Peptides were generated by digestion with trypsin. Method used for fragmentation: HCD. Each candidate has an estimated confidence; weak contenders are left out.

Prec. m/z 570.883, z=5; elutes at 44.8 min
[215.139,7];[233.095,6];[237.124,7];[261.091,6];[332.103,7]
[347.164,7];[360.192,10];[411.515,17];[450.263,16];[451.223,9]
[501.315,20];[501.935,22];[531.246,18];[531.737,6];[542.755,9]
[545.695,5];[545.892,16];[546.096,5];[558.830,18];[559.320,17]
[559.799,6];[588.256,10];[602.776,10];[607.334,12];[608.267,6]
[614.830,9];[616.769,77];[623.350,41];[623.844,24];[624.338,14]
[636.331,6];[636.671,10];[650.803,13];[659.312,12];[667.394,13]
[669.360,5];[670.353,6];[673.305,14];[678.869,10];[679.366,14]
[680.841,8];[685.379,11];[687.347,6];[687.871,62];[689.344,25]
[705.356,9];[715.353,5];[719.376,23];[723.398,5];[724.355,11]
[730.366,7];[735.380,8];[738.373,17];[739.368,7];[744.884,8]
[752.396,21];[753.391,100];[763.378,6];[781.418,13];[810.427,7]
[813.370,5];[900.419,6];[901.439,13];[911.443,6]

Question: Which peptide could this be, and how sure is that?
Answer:
1) IERHAMYC[+57.0215]NGLMEEDTVLTRRQK: 0.99

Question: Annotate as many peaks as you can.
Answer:
501.315 y8(2+)
558.830 y9(2+)
623.350 y10(2+)
687.871 y11(2+)
753.391 y12(2+)
607.334 b5
738.373 b6
901.439 b7
451.223 b7(2+)
588.256 b9(2+)
616.769 b10(2+)
411.515 b10(3+)
673.305 b11(2+)
614.830 y10-17(2+)
678.869 y11-18(2+)
679.366 y11-17(2+)
744.884 y12-17(2+)
215.139 a2
233.095 internal ME-28
261.091 internal ME
332.103 internal C[+57.0215]NG

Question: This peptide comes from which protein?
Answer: BRCA1-A complex subunit RAP80 (UIMC1, Q96RL1), residues 517 to 539.

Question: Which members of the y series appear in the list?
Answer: y8, y9, y10, y11 and y12.

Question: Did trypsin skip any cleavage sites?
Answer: Count: 3. Location: after R3, R20 and R21.